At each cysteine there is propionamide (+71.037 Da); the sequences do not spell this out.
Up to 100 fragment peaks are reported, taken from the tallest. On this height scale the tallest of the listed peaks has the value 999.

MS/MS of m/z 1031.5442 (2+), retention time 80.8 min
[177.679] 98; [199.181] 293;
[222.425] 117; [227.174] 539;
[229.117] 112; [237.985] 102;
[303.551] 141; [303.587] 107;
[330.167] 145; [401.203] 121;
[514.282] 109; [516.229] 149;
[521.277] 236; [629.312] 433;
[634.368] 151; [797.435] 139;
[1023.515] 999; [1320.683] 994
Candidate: ILIDTGEPSIPEYISCLK
Confidence: probable, 90%
Not ruled out: n/a
Precursor error: +1.7 ppm; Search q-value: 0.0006; Protein's organism: Bos taurus; Residues the ladder does not order: I3-E7, P8-I10, P11-E12, S15-K18
Peaks accounted for:
a2 199.181
b2 227.174
ID internal 229.117
IDT internal 330.167
y4 521.277
y5 634.368
y6 797.435
y8 1023.515
y11 1320.683

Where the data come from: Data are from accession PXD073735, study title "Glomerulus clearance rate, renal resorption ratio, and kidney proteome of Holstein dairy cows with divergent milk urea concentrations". Sample organism: Bos taurus. Conditions of this sample: strain: German Holstein; material: kidney cortex and medulla; medium: total mixed ration, 15% crude protein. Proteins were cut into peptides with trypsin. Mass spectrometer: Q Exactive HF.